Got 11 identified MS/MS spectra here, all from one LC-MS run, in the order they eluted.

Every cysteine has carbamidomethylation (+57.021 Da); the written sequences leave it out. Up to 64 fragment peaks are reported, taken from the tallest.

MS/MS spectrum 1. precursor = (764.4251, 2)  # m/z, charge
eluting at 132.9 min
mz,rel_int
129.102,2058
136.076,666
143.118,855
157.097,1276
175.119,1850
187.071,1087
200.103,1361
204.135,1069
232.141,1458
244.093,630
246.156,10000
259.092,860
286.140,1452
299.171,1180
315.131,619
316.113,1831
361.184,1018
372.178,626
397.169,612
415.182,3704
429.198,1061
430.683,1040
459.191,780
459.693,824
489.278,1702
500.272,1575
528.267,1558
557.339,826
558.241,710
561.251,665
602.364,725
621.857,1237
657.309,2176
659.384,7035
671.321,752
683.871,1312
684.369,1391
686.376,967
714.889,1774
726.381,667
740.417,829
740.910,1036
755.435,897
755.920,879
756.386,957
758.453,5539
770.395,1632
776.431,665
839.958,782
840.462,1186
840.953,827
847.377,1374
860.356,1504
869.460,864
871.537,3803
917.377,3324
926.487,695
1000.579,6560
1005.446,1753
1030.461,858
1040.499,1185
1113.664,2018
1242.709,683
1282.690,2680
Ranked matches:
1. VGEEIEIVGIKDAR - 99%
Theoretical neutral mass: 1526.8304 Da
Cleavages seen: 13 of 13
Neutral mass: 1526.836 Da
Order taken from the database: none
Fragment assignments:
y1: 175.119
y2: 246.156
y3: 361.184
y4: 489.278
y5: 602.364
y6: 659.384
y7: 758.453
y8: 871.537
y9: 1000.579
y10: 1113.664
y10++: 557.339
y11: 1242.709
y11++: 621.857
y12++: 686.376
y13++: 714.889
b2: 157.097
b3: 286.140
b4: 415.182
b5: 528.267
b6: 657.309
b7: 770.395
b8: 869.460
b9: 926.487
b12: 1282.690
b4-H2O: 397.169
a2: 129.102
a5: 500.272
int GE: 187.071
int EE: 259.092
int GEE: 316.113
int EEI: 372.178
int GEEI: 429.198

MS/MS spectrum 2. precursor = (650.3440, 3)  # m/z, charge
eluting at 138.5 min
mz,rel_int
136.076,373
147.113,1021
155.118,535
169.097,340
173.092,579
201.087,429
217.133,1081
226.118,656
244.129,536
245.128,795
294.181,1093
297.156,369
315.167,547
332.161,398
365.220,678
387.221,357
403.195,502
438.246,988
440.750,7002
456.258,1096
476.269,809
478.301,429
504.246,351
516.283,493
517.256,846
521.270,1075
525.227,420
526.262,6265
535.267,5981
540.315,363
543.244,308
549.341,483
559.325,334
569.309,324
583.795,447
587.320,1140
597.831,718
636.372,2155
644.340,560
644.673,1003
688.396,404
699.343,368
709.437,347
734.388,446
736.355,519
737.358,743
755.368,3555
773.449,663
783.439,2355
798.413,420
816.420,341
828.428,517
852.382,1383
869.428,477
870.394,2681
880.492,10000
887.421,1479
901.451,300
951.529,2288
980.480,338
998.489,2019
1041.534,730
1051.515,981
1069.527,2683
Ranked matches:
1. EAVRPSDDKAPFSALAFK - 99%
Theoretical neutral mass: 1948.0054 Da
Cleavages seen: 13 of 17
Neutral mass: 1948.010 Da
Order taken from the database: E1-A2, V3-R4, P5-D7
Fragment assignments:
y1: 147.113
y2: 294.181
y3: 365.220
y4: 478.301
y5: 549.341
y6: 636.372
y7: 783.439
y8: 880.492
y8++: 440.750
y9: 951.529
y9++: 476.269
y10++: 540.315
y11++: 597.831
b2: 201.087
b4: 456.258
b7: 755.368
b8: 870.394
b9: 998.489
b10: 1069.527
b10++: 535.267
b11++: 583.795
b14++: 736.355
b16++: 828.428
b4-H2O: 438.246
b7-H2O: 737.358
b8-H2O: 852.382
b9-H2O: 980.480
b10-H2O: 1051.515
b10-H2O++: 526.262
a2: 173.092
a10: 1041.534
precursor-H2O+++: 644.340
precursor-NH3+++: 644.673
int AP: 169.097
int PF-CO: 217.133
int DK: 244.129
int PF: 245.128
int DKA: 315.167
int PFS: 332.161
int APFS: 403.195
int PFSAL: 516.283
int PSDDK: 543.244
int PFSALA: 587.320

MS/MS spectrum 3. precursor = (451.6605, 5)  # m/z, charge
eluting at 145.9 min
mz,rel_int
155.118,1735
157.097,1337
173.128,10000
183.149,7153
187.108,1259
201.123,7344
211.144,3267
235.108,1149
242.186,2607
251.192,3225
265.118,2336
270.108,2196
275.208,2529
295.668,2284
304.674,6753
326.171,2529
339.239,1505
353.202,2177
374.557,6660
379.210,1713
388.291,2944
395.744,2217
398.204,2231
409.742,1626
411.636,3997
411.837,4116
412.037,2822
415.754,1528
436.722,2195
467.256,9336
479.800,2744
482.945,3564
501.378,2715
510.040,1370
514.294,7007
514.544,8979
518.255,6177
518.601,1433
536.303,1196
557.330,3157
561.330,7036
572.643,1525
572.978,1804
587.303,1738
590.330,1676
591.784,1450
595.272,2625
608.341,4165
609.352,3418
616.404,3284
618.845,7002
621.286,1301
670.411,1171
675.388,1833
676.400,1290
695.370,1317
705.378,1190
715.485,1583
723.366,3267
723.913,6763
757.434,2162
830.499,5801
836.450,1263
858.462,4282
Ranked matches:
1. LSPIKPGDPIDYKDVDLLKK - 99%
Theoretical neutral mass: 2253.2620 Da
Cleavages seen: 12 of 19
Neutral mass: 2253.266 Da
Order taken from the database: L1-S2, P3-K5, P6-D8, D14-V15
Fragment assignments:
y2: 275.208
y3: 388.291
y4: 501.378
y4++: 251.192
y5: 616.404
y7: 830.499
y7++: 415.754
y8++: 479.800
y9++: 561.330
y9+++: 374.557
y10++: 618.845
y11++: 675.388
y12++: 723.913
y12+++: 482.945
y15++: 858.462
y15+++: 572.643
y18^5: 411.636
b2: 201.123
b7-NH3: 676.400
a2: 173.128
int PGD: 270.108
int DPI: 326.171
int PIK: 339.239
int KPGD: 398.204
int PGDPID: 595.272
int PIKPGD: 608.341
y18^5 13C: 411.837
y18^5 13C2: 412.037
y15+++ 13C: 572.978

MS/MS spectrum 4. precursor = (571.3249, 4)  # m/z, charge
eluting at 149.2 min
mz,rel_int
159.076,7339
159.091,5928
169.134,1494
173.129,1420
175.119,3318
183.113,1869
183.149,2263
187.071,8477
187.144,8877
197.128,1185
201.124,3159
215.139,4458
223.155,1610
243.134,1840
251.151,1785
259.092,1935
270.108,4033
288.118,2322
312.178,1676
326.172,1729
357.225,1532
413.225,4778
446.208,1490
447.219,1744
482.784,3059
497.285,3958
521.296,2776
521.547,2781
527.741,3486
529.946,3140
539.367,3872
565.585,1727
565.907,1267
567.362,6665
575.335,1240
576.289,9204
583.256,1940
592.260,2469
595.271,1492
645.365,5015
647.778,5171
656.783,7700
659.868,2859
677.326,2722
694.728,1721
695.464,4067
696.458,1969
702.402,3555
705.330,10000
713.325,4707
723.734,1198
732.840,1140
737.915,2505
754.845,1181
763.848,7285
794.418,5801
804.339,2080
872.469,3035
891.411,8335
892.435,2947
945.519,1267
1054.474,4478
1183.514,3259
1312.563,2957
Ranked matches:
1. RLSPIKPGDPIDYKDVDLLK - 90%
Theoretical neutral mass: 2281.2682 Da
Cleavages seen: 7 of 19
Neutral mass: 2281.270 Da
Order taken from the database: R1-S3, P4-I5, P7-D9, P10-D12, Y13-K14, D15-D17, L18-K20
Fragment assignments:
y3++: 187.144
y6: 702.402
y8++: 497.285
y11++: 659.868
y14++: 794.418
y14+++: 529.946
b3: 357.225
b5: 567.362
b6: 695.464
b9++: 482.784
b12++: 645.365
a5: 539.367
int PGD: 270.108
int DPI: 326.172
int PGDPID: 595.271
Likely co-fragmented peptide: GETLEEYWEYTHR/3 at m/z 571.59, with y1 175.119, b2 187.071, b3 288.118, y2 312.178, y3 413.225, y4 576.289, y5 705.330, y6 891.411, y7 1054.474, y8 1183.514, y9 1312.563

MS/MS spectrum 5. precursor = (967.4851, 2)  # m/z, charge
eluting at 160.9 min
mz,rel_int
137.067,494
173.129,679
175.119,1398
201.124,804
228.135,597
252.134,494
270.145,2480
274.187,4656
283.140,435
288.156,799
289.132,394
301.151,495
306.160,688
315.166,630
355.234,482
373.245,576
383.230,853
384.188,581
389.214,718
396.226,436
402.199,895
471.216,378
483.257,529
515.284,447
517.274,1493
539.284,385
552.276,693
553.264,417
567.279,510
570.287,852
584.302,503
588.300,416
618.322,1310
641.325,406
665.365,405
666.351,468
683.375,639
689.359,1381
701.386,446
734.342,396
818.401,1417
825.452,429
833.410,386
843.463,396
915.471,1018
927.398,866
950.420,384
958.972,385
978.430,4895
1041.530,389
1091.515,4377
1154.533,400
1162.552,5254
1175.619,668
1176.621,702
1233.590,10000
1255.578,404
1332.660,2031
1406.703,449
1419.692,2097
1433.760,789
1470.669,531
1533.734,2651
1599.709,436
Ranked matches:
1. ISSINSVAALCEATGADVR - 99%
Theoretical neutral mass: 1932.9575 Da
Cleavages seen: 16 of 18
Neutral mass: 1932.956 Da
Order taken from the database: I1-S2, G15-A16
Fragment assignments:
y1: 175.119
y2: 274.187
y3: 389.214
y5: 517.274
y6: 618.322
y7: 689.359
y8: 818.401
y9: 978.430
y10: 1091.515
y11: 1162.552
y12: 1233.590
y13: 1332.660
y14: 1419.692
y15: 1533.734
b2: 201.124
b3: 288.156
b5: 515.284
b7: 701.386
b9: 843.463
b3-H2O: 270.145
b4-H2O: 383.230
b6-H2O: 584.302
b7-H2O: 683.375
b9-H2O: 825.452
a2: 173.129
precursor-NH3++: 958.972
int IN: 228.135
int NSV-H2O: 283.140
int NSV: 301.151
int SIN: 315.166
int VAAL: 355.234
int SSIN: 402.199
Likely co-fragmented peptide: WFEGGTTNLSYNCLDR/2 at m/z 966.93, with y7 927.398, y9 1154.533, y10 1255.578, y13 1470.669, y14 1599.709

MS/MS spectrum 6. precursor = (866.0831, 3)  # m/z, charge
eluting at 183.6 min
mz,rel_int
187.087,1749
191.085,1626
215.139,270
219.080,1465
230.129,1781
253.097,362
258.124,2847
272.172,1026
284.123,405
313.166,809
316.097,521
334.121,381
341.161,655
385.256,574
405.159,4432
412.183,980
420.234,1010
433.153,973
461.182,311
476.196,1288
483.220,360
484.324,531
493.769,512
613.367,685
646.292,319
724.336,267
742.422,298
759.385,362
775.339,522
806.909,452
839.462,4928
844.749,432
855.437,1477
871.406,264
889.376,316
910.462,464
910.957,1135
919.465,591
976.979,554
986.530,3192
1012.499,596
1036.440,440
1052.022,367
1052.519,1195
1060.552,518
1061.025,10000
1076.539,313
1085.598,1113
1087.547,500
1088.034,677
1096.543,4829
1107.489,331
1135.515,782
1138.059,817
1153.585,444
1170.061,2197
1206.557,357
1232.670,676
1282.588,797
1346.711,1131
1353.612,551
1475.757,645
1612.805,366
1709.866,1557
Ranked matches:
1. AWM[Oxidation]APADQPHENFVFPEEVLPR - 99%
Theoretical neutral mass: 2595.2216 Da
Cleavages seen: 18 of 21
Neutral mass: 2595.227 Da
Order taken from the database: A1-W2, P16-E17, P21-R22
Fragment assignments:
y2: 272.172
y3: 385.256
y4: 484.324
y5: 613.367
y7: 839.462
y7++: 420.234
y8: 986.530
y8++: 493.769
y9: 1085.598
y10: 1232.670
y11: 1346.711
y12: 1475.757
y13: 1612.805
y13++: 806.909
y14: 1709.866
y14++: 855.437
y15++: 919.465
y16++: 976.979
y17++: 1012.499
y18++: 1061.025
y19++: 1096.543
y20++: 1170.061
b2: 258.124
b3: 405.159
b4: 476.196
y15-H2O++: 910.462
y15-NH3++: 910.957
y18-H2O++: 1052.022
y18-NH3++: 1052.519
y19-NH3++: 1088.034
y20-CH4SO++: 1138.059
b3-CH4SO: 341.161
a2: 230.129
precursor-CH4SO+++: 844.749
int M[Oxidation]A-CO: 191.085
int M[Oxidation]A: 219.080
int PAD: 284.123
int WM[Oxidation]: 334.121
int PADQ: 412.183
int PADQPH: 646.292
int PHENFV: 724.336

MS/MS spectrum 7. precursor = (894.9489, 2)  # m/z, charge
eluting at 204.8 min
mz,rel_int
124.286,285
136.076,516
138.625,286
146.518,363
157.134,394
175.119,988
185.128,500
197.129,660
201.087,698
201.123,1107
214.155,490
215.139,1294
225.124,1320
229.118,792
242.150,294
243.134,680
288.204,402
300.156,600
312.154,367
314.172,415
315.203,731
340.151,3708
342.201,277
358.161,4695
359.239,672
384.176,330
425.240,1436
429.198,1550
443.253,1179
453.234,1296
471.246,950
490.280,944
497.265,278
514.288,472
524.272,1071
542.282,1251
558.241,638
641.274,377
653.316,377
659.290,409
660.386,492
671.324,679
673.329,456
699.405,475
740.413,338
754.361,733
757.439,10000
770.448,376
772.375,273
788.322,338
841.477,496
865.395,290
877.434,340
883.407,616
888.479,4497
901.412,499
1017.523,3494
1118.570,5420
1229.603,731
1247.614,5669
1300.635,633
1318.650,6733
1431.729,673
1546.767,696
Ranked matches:
1. ELDIAETEMPGLMALR - 99%
Theoretical neutral mass: 1787.8798 Da
Cleavages seen: 13 of 15
Neutral mass: 1787.883 Da
Order taken from the database: E1-L2, G11-L12
Fragment assignments:
y1: 175.119
y2: 288.204
y3: 359.239
y4: 490.280
y6: 660.386
y7: 757.439
y8: 888.479
y9: 1017.523
y10: 1118.570
y11: 1247.614
y12: 1318.650
y13: 1431.729
y14: 1546.767
b2: 243.134
b3: 358.161
b4: 471.246
b5: 542.282
b6: 671.324
b7: 772.375
b8: 901.412
y7-NH3: 740.413
y11-H2O: 1229.603
y12-H2O: 1300.635
b2-H2O: 225.124
b3-H2O: 340.151
b4-H2O: 453.234
b5-H2O: 524.272
b6-H2O: 653.316
b7-H2O: 754.361
b8-H2O: 883.407
a2: 215.139
a4: 443.253
a5: 514.288
int IA-CO: 157.134
int IA: 185.128
int AE: 201.087
int LD-CO: 201.123
int LD: 229.118
int DIA: 300.156
int IAE: 314.172
int LDI: 342.201
int DIAE: 429.198

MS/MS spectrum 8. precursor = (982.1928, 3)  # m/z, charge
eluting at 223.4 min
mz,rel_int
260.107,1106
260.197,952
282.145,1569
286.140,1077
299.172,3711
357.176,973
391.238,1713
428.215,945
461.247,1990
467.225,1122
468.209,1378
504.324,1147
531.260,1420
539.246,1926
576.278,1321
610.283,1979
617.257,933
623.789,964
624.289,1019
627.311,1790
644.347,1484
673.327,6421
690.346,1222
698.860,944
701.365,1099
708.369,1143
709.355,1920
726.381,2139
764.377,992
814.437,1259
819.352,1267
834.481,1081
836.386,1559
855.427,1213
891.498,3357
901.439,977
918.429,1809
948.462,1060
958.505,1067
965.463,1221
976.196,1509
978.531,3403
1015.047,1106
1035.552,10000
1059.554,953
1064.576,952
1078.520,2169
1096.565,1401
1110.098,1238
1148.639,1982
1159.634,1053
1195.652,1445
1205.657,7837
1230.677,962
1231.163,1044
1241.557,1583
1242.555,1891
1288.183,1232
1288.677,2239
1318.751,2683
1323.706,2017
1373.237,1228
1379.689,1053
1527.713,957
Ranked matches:
1. QAVADAAVEQIKDGMVLGLGSGSTAALMIK - 99%
Theoretical neutral mass: 2943.5409 Da
Cleavages seen: 20 of 29
Neutral mass: 2943.557 Da
Order taken from the database: Q1-A2, Q10-I11, K12-G14, S23-A26, I29-K30
Fragment assignments:
y2: 260.197
y3: 391.238
y4: 504.324
y8: 834.481
y9: 891.498
y10: 978.531
y11: 1035.552
y12: 1148.639
y13: 1205.657
y14: 1318.751
y22++: 1110.098
y23++: 1159.634
y25++: 1230.677
y26++: 1288.183
y27++: 1323.706
y28++: 1373.237
b3: 299.172
b7: 627.311
b8: 726.381
b9: 855.427
b11: 1096.565
b14++: 698.860
b15++: 764.377
b3-NH3: 282.145
b5-H2O: 467.225
b5-NH3: 468.209
b6-NH3: 539.246
b7-NH3: 610.283
b8-H2O: 708.369
b8-NH3: 709.355
b10-H2O: 965.463
b14-NH3: 1379.689
b14-NH3++: 690.346
precursor-H2O+++: 976.196
int VAD: 286.140
int VEQ: 357.176
int AVEQ: 428.215
y26++ 13C: 1288.677

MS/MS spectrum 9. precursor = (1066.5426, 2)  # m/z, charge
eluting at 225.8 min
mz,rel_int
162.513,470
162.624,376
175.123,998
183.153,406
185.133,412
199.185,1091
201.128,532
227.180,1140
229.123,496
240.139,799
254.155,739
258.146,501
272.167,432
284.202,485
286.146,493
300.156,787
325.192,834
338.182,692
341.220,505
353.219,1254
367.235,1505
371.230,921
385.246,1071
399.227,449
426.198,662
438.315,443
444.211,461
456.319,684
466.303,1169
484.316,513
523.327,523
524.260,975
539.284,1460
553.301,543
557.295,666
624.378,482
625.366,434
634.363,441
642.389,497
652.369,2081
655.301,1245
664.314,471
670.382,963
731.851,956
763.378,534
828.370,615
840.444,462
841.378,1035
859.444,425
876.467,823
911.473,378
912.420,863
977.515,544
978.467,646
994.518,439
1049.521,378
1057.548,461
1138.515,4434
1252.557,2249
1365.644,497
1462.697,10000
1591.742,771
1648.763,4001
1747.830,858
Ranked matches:
1. LLGTVGEPINPEAWMWYR - 90%
Theoretical neutral mass: 2131.0561 Da
Cleavages seen: 12 of 17
Neutral mass: 2131.071 Da
Order taken from the database: L1-T4, P11-E12, Y17-R18
Fragment assignments:
y2: 338.182
y3: 524.260
y4: 655.301
y5: 841.378
y6: 912.420
y8: 1138.515
y9: 1252.557
y10: 1365.644
y11: 1462.697
y11++: 731.851
y12: 1591.742
y13: 1648.763
y14: 1747.830
b4: 385.246
b5: 484.316
b7: 670.382
b4-H2O: 367.235
b5-H2O: 466.303
b6-H2O: 523.327
b7-H2O: 652.369
a5: 456.319
int GTV: 258.146
int LGTV: 371.230

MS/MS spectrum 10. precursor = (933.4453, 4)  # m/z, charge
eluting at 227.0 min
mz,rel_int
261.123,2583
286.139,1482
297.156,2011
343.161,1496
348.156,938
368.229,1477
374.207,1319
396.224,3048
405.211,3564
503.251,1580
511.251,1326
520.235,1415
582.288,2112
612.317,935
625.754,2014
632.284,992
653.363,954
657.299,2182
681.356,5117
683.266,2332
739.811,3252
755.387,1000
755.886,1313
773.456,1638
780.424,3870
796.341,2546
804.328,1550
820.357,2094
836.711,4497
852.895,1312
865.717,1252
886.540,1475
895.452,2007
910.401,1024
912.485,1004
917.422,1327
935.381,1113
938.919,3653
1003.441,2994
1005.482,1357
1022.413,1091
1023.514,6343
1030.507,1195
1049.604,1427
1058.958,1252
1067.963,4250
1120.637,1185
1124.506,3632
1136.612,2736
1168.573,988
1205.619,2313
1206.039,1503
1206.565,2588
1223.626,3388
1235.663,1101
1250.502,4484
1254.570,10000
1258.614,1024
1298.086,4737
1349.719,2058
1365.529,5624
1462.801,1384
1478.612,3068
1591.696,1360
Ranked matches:
1. AGPAVDAVVDQISPYLEEGDLLIDGGNSDYHDTER - 99%
Theoretical neutral mass: 3729.7282 Da
Cleavages seen: 27 of 34
Neutral mass: 3729.752 Da
Order taken from the database: A1-A4, G25-N27, T33-R35
Fragment assignments:
y3: 405.211
y4: 520.235
y5: 657.299
y6: 820.357
y7: 935.381
y8: 1022.413
y11: 1250.502
y11++: 625.754
y12: 1365.529
y12++: 683.266
y13: 1478.612
y13++: 739.811
y14: 1591.696
y15++: 852.895
y16++: 910.401
y17++: 938.919
y18++: 1003.441
y19++: 1067.963
y20++: 1124.506
y21++: 1206.039
y22++: 1254.570
y22+++: 836.711
y23++: 1298.086
y23+++: 865.717
b4: 297.156
b5: 396.224
b6: 511.251
b7: 582.288
b8: 681.356
b9: 780.424
b10: 895.452
b11: 1023.514
b13: 1223.626
y19-H2O++: 1058.958
b13-H2O: 1205.619
a5: 368.229
a8: 653.363
int PY: 261.123
int AVD: 286.139
int VDQ: 343.161
int SPY: 348.156
int PYL: 374.207
int PYLE: 503.251

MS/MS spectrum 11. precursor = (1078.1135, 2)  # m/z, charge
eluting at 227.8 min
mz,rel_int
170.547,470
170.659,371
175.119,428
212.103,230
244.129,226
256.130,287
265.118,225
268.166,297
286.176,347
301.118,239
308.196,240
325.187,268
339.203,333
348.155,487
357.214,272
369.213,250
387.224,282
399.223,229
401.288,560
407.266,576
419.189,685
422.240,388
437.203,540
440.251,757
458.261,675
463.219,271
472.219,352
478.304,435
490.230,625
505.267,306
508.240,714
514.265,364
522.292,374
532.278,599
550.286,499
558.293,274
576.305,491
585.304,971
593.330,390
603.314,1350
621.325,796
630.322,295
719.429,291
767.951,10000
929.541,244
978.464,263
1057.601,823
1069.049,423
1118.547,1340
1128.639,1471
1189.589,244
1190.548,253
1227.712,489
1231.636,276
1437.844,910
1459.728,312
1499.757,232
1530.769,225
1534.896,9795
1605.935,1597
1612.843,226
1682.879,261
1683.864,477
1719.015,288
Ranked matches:
1. YTTALAPPLVAGAQTALDLIR - 99%
Theoretical neutral mass: 2154.2049 Da
Cleavages seen: 11 of 20
Neutral mass: 2154.212 Da
Order taken from the database: Y1-T2, T3-A4, P8-L9, G12-A13, Q14-D18
Fragment assignments:
y1: 175.119
y3: 401.288
y8: 929.541
y10: 1057.601
y11: 1128.639
y12: 1227.712
y14: 1437.844
y14++: 719.429
y15: 1534.896
y15++: 767.951
y16: 1605.935
y17: 1719.015
b2: 265.118
b4: 437.203
b5: 550.286
b6: 621.325
b3-H2O: 348.155
b4-H2O: 419.189
b5-H2O: 532.278
b6-H2O: 603.314
a5: 522.292
a6: 593.330
int TAL-H2O: 268.166
int TAL: 286.176
int PPL: 308.196
int TALA: 357.214
int TTAL: 387.224
int PPLV: 407.266
int PPLVA: 478.304

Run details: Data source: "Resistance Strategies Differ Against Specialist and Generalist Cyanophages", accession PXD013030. Conditions of this sample: organism: Synechococcus; treatment: cyanophage infection. Protease used: trypsin. The peptide ions were fragmented by HCD; the mass spectrometer was Q Exactive.